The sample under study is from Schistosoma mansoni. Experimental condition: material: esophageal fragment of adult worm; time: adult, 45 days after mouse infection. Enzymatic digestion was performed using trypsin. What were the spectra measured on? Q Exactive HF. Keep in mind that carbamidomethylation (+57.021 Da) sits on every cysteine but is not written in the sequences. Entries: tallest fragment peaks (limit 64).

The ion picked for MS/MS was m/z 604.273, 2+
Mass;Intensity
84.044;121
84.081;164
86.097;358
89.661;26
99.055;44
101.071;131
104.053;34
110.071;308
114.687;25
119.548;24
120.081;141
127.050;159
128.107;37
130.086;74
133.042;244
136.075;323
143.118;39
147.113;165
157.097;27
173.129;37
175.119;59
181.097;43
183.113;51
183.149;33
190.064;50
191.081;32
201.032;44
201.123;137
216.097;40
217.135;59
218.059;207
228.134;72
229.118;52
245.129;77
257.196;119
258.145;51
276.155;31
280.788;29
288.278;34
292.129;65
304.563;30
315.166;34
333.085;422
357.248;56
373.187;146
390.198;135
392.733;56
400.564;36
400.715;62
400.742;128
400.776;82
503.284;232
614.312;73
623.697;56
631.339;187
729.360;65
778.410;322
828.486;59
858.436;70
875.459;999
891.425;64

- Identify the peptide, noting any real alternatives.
  CGDPFQLNEK
Est. probability: 99%
Runners-up: n/a

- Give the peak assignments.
  84.044 -> imm(E-H2O), 84.081 -> imm(K-NH3), 86.097 -> imm(L/I), 101.071 -> imm(Q), 120.081 -> imm(F), 130.086 -> y1-NH3, 133.042 -> a1, 147.113 -> y1, 190.064 -> a2, 217.135 -> PF-CO internal, 218.059 -> b2, 228.134 -> LN internal, 245.129 -> PF internal, 258.145 -> y2-H2O, 276.155 -> y2, 333.085 -> b3, 373.187 -> PFQ internal, 390.198 -> y3, 503.284 -> y4, 614.312 -> y5-NH3, 631.339 -> y5, 729.360 -> PFQLNE internal, 778.410 -> y6, 858.436 -> y7-NH3, 875.459 -> y7

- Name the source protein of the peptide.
  LIM domain-containing protein (A0A3Q0KRT5), residues 43 to 52.

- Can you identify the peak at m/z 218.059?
  Ion: b2. m/z: 218.059. Corresponds to the first 2 residues (CG), charge 1+.